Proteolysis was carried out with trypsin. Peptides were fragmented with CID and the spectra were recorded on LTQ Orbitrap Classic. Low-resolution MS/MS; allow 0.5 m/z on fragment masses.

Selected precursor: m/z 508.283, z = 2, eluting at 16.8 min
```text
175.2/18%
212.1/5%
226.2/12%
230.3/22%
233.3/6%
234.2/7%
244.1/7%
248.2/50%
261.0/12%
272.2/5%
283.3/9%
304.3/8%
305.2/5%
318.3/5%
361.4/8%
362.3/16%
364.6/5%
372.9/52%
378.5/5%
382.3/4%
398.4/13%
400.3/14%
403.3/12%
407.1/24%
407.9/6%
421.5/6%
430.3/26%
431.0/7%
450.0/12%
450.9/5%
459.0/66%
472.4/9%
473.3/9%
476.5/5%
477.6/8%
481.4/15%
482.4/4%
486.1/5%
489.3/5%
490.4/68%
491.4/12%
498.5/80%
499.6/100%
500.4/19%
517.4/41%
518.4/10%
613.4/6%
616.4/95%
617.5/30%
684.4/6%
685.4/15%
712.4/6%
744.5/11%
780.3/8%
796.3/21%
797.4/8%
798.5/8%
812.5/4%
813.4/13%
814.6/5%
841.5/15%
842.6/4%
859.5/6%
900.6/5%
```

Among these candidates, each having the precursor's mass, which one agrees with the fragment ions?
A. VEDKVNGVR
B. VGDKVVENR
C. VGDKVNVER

Option C. Totals of matched b and y ions: 7 for A, 14 for B and 17 for C.

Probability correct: 90%
Fragment ions:
499.6 prec-18^2
616.4 y5
459.0 y8^2
372.9 y6^2
517.4 y4
617.5 y5 M+1
430.3 y7^2
175.2 y1
481.4 b5-18
841.5 b8
400.3 b4
403.3 y3
744.5 y6
518.4 y4 M+1
304.3 y2
244.1 a3
684.4 a7
613.4 b6
712.4 b7
859.5 y7
272.2 b3
382.3 b4-18